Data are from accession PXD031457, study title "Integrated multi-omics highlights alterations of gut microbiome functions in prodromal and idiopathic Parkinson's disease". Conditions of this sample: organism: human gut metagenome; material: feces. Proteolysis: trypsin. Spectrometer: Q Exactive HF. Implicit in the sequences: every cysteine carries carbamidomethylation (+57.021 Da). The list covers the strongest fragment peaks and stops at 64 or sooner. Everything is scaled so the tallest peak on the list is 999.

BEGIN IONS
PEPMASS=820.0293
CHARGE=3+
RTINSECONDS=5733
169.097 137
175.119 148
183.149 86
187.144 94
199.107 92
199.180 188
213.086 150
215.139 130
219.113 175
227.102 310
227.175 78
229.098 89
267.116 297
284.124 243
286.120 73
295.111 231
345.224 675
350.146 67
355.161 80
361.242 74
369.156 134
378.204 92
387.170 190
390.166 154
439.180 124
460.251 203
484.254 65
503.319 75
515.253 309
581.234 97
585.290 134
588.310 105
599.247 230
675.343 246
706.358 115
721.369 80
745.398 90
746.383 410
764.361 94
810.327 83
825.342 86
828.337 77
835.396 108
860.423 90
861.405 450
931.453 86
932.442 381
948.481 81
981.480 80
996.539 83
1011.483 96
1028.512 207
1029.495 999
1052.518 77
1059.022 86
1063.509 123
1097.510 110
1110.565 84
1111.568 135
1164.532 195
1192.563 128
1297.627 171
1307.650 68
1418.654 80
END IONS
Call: YMFPMGTPDPEYPADASQN[Deamidated]GIR (99%)
Modifications: deamidation on N19
Monoisotopic mass: 2457.0617 Da
Mass error: +1.8 ppm
Intensity explained: 64%
Backbone bonds with an ion: 13 of 21
Measured neutral mass: 2457.066 Da
Ion assignments: [(175.12, "y1"), (345.22, "y3"), (460.25, "y4"), (588.31, "y5"), (675.34, "y6"), (746.38, "y7"), (861.41, "y8"), (932.44, "y9"), (1029.50, "y10"), (515.25, "y10++"), (1192.56, "y11"), (1418.65, "y13"), (295.11, "b2"), (828.34, "b7"), (1011.48, "y10-H2O"), (810.33, "b7-H2O"), (267.12, "a2"), (169.10, "internal PA"), (199.11, "internal TP"), (213.09, "internal PD"), (227.10, "internal PE"), (229.10, "internal PM"), (284.12, "internal PAD"), (286.12, "internal PMG"), (355.16, "internal PADA"), (387.17, "internal PMGT"), (390.17, "internal PEY"), (439.18, "internal PDPE"), (599.25, "internal PMGTPD")]